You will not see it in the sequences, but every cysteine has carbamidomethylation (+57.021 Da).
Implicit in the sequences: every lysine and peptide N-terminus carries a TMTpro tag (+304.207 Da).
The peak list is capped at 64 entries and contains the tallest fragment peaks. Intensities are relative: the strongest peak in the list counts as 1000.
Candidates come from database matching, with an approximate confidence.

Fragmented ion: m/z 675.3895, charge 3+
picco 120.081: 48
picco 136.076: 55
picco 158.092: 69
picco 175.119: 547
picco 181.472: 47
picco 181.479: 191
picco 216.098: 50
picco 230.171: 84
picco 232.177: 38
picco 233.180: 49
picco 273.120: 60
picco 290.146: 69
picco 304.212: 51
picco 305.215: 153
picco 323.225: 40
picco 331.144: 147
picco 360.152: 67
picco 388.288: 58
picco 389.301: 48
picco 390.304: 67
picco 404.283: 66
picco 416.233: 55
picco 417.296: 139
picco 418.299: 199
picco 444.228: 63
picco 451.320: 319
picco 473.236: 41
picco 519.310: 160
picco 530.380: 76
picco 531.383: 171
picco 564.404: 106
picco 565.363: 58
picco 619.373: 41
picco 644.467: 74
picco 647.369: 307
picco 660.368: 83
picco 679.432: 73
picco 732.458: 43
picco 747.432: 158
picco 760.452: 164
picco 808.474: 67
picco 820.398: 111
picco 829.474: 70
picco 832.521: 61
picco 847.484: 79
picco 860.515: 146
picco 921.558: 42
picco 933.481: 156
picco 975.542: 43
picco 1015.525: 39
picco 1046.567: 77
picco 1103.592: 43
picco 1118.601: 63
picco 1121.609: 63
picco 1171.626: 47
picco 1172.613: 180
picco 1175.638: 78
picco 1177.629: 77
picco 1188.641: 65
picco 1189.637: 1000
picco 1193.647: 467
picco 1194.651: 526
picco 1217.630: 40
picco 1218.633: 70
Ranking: {"VDQLSQQLEDLK": "99%"}
Elemental formula: C76[13C]14H152N18[15N]4O29 | Calculated mass: 2023.1447 Da | Share of listed intensity explained: 22% | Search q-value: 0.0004 | Order not shown by the fragments: none
Identified fragments:
- y1, 451.320
- b3, 647.369
- b4, 760.452
- b2, 519.310
- intact tag, 305.215
- y2, 564.404
- b5, 847.484
- y3, 679.432
- b5-H2O, 829.474
- y4, 808.474
- b1, 404.283
- b7, 1103.592
- b6, 975.542
- a4, 732.458
- y5, 921.558
- a3, 619.373

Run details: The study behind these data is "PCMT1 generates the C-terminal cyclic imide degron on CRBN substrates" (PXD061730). Organisms in this study: Homo sapiens and Mus musculus. The study tests whether the enzyme PCMT1 forms the C-terminal cyclic imide degron recognised by cereblon (CRBN), and how PCMT1 and CRBN regulate substrates such as GLUL and PPA1. The deposited runs are high-pH fractions of one TMT-multiplexed proteome of hippocampus from wild-type and Crbn knockout mice, with 4 mice per genotype. Sample conditions: run type: fraction series; material: hippocampus; tmt channels: wild type and Crbn knockout mice (4 each); fraction: 7. The proteins had been digested by trypsin. Precursors were fragmented using HCD; instrument: Orbitrap Eclipse.